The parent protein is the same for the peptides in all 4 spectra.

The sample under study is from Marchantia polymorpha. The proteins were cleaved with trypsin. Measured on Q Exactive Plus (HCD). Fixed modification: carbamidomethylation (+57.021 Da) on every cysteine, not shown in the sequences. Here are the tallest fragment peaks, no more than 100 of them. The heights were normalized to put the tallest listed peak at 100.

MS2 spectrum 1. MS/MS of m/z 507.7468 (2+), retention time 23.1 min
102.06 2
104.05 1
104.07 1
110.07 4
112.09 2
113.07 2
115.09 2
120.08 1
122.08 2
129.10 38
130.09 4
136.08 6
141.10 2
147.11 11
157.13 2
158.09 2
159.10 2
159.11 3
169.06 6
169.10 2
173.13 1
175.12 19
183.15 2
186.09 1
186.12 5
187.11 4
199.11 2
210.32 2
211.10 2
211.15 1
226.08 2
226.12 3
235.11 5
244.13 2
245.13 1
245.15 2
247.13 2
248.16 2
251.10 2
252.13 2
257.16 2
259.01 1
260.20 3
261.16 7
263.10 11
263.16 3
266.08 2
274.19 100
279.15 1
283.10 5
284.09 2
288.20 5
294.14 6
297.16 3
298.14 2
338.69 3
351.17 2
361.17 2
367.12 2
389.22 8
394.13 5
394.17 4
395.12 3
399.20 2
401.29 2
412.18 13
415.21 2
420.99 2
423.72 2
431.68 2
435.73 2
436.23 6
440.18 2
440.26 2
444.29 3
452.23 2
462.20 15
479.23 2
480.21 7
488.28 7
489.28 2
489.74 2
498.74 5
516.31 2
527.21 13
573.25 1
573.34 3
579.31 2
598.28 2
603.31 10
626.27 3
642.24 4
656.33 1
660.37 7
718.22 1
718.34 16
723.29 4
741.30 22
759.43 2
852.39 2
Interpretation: (pyro)-QGKDDVDVR
Match probability: 0.99
Explained peaks:
- y1, 175.12
- y2, 274.19
- y3, 389.22
- y4, 488.28
- y5, 603.31
- y6, 718.34
- y7^2, 423.72
- y8^2, 452.23
- b2, 169.06
- b3, 297.16
- b4, 412.18
- b5, 527.21
- b6, 626.27
- b7, 741.30
- y1-17, 158.09
- y2-17, 257.16
- y7-17^2, 415.21
- b3-18, 279.15
- b4-18, 394.17
- b7-18, 723.29
- a6, 598.28
- parent-18^2, 498.74
- int(GK), 186.12
- int(KD), 244.13
- imm(R-17), 112.09

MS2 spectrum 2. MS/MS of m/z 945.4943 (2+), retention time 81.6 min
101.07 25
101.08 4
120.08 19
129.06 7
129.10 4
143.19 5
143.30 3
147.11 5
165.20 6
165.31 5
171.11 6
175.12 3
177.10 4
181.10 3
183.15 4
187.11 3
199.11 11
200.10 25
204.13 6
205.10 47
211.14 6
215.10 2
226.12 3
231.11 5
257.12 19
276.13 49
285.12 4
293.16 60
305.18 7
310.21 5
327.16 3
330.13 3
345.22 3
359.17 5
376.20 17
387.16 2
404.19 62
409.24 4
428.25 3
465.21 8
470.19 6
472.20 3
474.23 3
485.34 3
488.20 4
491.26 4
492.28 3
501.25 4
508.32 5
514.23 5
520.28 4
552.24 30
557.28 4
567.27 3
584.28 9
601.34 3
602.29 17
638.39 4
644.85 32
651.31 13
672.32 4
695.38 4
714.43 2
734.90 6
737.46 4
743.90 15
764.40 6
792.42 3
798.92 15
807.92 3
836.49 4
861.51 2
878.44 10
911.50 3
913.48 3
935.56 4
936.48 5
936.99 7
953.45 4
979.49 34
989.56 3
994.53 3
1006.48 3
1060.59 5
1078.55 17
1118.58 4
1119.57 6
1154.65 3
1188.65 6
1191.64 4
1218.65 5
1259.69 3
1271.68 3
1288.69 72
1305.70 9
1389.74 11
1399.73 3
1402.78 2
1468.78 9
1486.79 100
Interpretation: FGAQPTPLVTNLVSCTGK
Match probability: 0.99
Explained peaks:
- y1, 147.11
- y2, 204.13
- y3, 305.18
- y4, 465.21
- y5, 552.24
- y6, 651.31
- y7, 764.40
- y8, 878.44
- y9, 979.49
- y10, 1078.55
- y11, 1191.64
- y12, 1288.69
- y12^2, 644.85
- y13, 1389.74
- y13^2, 695.38
- y14, 1486.79
- y14^2, 743.90
- y15^2, 807.92
- b2, 205.10
- b3, 276.13
- b4, 404.19
- b5, 501.25
- b6, 602.29
- b9, 911.50
- y2-17, 187.11
- y12-17, 1271.68
- y14-18, 1468.78
- y14-18^2, 734.90
- y15-18^2, 798.92
- b6-18, 584.28
- b10-18, 994.53
- a2, 177.10
- a4, 376.20
- parent-18^2, 936.48
- int(PT-18), 181.10
- int(PL-28), 183.15
- int(PT), 199.11
- int(AQ), 200.10
- int(PL), 211.14
- int(QP), 226.12
- int(GAQ), 257.12
- int(PLV), 310.21
- int(PTPL), 409.24
- int(LVTN), 428.25
- int(PTPLV), 508.32
- int(PLVTNL), 638.39
- imm(Q), 101.07
- imm(F), 120.08

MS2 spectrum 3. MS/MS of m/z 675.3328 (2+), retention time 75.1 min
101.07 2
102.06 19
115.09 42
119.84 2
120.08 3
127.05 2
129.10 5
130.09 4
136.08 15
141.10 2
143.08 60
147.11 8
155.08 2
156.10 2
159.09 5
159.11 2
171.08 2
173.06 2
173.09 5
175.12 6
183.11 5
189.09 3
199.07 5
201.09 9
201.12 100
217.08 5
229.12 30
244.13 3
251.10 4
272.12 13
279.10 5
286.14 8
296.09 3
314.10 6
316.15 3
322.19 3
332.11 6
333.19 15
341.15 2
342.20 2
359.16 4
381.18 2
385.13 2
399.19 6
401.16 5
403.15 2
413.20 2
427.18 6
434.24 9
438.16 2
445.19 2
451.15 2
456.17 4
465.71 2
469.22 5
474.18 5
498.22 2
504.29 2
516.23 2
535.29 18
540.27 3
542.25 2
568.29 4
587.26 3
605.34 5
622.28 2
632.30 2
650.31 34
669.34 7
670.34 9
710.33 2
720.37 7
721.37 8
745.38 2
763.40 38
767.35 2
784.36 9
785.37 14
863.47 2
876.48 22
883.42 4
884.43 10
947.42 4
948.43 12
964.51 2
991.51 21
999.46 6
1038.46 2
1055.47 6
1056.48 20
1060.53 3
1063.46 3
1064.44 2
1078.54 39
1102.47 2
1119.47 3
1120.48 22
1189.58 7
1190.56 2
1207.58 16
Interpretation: AAESDLLDTTWK
Match probability: 0.99
Explained peaks:
- y1, 147.11
- y2, 333.19
- y3, 434.24
- y4, 535.29
- y5, 650.31
- y6, 763.40
- y7, 876.48
- y8, 991.51
- y9, 1078.54
- y10, 1207.58
- b2, 143.08
- b3, 272.12
- b4, 359.16
- b5, 474.18
- b6, 587.26
- y1-18, 129.10
- y1-17, 130.09
- y5-18, 632.30
- y9-18, 1060.53
- y10-18, 1189.58
- y10-17, 1190.56
- b4-18, 341.15
- b5-18, 456.17
- b10-18, 999.46
- a2, 115.09
- a3, 244.13
- int(AE-28), 173.09
- int(ES-28), 189.09
- int(ES-18), 199.07
- int(AE), 201.09
- int(ES), 217.08
- int(ESD-18), 314.10
- int(SDL), 316.15
- int(ESD), 332.11
- int(DLL), 342.20
- int(AESD), 403.15
- int(ESDL), 445.19
- imm(E), 102.06
- imm(W), 159.09
Probable co-eluting peptide: DLGDYDTVM(ox)FR [z=2] - y1 175.12, b2 229.12, b3 286.14, y2 322.19, b4 401.16, y3 469.22, y4 568.29, y5 669.34, y6 784.36, y7 947.42

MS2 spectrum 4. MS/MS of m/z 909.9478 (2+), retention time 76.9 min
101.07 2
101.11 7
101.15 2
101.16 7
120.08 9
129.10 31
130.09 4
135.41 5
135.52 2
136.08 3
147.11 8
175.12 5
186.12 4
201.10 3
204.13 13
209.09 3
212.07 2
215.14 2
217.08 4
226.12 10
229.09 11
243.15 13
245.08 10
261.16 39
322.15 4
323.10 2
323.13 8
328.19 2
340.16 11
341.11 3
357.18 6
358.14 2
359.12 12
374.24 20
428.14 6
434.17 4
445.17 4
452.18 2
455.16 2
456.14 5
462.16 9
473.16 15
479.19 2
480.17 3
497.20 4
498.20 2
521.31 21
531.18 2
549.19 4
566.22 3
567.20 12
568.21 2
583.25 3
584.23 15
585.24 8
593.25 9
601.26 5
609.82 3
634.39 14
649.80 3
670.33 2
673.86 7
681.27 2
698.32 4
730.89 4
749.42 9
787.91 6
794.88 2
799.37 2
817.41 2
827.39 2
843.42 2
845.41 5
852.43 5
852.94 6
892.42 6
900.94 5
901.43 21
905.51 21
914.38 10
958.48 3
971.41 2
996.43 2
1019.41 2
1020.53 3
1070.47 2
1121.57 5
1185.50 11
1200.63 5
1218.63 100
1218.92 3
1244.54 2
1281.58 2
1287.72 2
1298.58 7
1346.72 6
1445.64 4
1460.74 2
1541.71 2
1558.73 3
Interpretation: DENNKPTDGVDIFLGGK
Match probability: 0.99
Explained peaks:
- y1, 147.11
- y2, 204.13
- y3, 261.16
- y4, 374.24
- y5, 521.31
- y6, 634.39
- y7, 749.42
- y9, 905.51
- y10, 1020.53
- y11, 1121.57
- y12, 1218.63
- y12^2, 609.82
- y13, 1346.72
- y13^2, 673.86
- y14^2, 730.89
- y15^2, 787.91
- y16^2, 852.43
- b2, 245.08
- b3, 359.12
- b4, 473.16
- b5, 601.26
- b8, 914.38
- b9, 971.41
- b10, 1070.47
- b11, 1185.50
- b11^2, 593.25
- b12, 1298.58
- b12^2, 649.80
- b13, 1445.64
- b14, 1558.73
- y1-18, 129.10
- y1-17, 130.09
- y2-18, 186.12
- y3-18, 243.15
- y12-18, 1200.63
- y16-18^2, 843.42
- b3-18, 341.11
- b4-18, 455.16
- b4-17, 456.14
- b5-18, 583.25
- b5-17, 584.23
- b14-17, 1541.71
- a2, 217.08
- a4, 445.17
- parent-18^2, 900.94
- parent-17^2, 901.43
- int(NN-28), 201.10
- int(NN), 229.09
- int(VDI), 328.19
- int(ENN), 358.14
- imm(K), 101.11
- imm(F), 120.08

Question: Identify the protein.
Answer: Ferredoxin--nitrite reductase, chloroplastic (Mp_3g24720, A0AAF6B4F9).

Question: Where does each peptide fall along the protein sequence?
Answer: QGKDDVDVR (143-151), AAESDLLDTTWK (400-411), FGAQPTPLVTNLVSCTGK (488-505), DENNKPTDGVDIFLGGK (564-580).

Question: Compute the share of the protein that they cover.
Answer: Coverage = 56/618 residues = 9%.